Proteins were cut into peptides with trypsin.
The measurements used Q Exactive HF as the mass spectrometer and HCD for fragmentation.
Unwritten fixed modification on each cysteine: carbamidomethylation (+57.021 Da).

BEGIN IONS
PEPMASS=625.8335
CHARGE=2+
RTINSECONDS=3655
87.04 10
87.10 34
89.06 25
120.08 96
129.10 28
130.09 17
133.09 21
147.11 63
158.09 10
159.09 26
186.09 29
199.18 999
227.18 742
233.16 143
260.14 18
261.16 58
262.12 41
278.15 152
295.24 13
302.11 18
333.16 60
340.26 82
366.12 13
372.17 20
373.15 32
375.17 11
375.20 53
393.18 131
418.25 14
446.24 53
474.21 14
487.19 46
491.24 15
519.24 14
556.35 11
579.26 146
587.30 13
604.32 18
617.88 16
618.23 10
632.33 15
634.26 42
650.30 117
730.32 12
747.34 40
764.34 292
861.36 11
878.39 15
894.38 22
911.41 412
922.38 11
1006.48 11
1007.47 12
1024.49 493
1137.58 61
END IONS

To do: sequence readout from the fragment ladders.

The neutral mass of the precursor (m/z 625.8335, 2+) is 1249.652 Da.

y series, reading in from the C-terminus, initial value water plus a proton (19.018):
y1 147.11: +128.09 = K
y2 278.15: +131.04 = M
y3 393.18: +115.03 = D
y4 579.26: +186.08 = W
y5 650.30: +71.04 = A
y6 764.34: +114.04 = N
y7 911.41: +147.07 = F
y8 1024.49: +113.08 = L/I
y9 1137.58: +113.09 = L/I
Last y ion to whole peptide (MH+): 113.08 = L/I

b series, read from the N-terminus, starting from a proton (1.007):
b2 227.18: +226.17 = perhaps L/I + L/I
b3 340.26: +113.08 = L/I

We match the spectrum to LLLFNAWDMK, calculated mass 1249.653 Da. These steps cannot tell L from I.

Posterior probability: 99%
Peak labels: immonium F (120.08), y1-H2O (129.10), y1-NH3 (130.09), y1 (147.11), int. NA-CO (158.09), immonium W (159.09), int. NA (186.09), a2 (199.18), b2 (227.18), int. LF-CO (233.16), y2-H2O (260.14), int. LF (261.16), int. FN (262.12), y2 (278.15), int. WD (302.11), int. FNA (333.16), b3 (340.26), int. NAW (372.17), int. AWD (373.15), y3-H2O (375.17), int. LFN (375.20), y3 (393.18), int. LFNA (446.24), int. NAWD (487.19), int. FNAW (519.24), y4 (579.26), y5 (650.30), y6 (764.34), y7-NH3 (894.38), y7 (911.41), y8-H2O (1006.48), y8-NH3 (1007.47), y8 (1024.49), y9 (1137.58)